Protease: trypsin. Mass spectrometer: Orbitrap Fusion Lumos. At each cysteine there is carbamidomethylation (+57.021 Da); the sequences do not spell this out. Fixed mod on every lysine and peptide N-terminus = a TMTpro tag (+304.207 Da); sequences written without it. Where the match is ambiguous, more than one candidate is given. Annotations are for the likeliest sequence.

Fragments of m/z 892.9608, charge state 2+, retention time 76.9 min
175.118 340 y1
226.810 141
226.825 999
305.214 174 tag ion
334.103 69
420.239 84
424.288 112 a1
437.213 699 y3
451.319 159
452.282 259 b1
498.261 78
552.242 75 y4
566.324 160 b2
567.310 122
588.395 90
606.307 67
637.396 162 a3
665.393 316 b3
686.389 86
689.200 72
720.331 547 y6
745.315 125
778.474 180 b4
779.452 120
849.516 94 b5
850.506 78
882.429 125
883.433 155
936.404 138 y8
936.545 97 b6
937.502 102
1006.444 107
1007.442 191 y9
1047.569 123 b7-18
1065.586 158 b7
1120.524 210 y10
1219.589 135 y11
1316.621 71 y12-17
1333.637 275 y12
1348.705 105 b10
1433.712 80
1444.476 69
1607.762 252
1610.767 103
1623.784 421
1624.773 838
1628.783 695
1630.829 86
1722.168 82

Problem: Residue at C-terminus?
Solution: Residue: arginine (R).

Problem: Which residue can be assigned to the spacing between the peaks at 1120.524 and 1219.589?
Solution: The gap comes to 99.065. The residue that fits is valine (V), residue mass 99.068.

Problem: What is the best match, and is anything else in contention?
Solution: FNVLASQ[+0.9840]PADFDR
Probability: 99%
Lower-ranked matches: n/a

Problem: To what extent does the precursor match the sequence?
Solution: The error is +0.3 ppm relative to the theoretical m/z of 892.9606.

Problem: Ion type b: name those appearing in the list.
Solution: b1, b2, b3, b4, b5, b6, b7 and b10.

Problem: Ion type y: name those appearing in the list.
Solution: y1, y3, y4, y6, y8, y9, y10, y11 and y12.

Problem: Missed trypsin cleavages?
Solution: None present.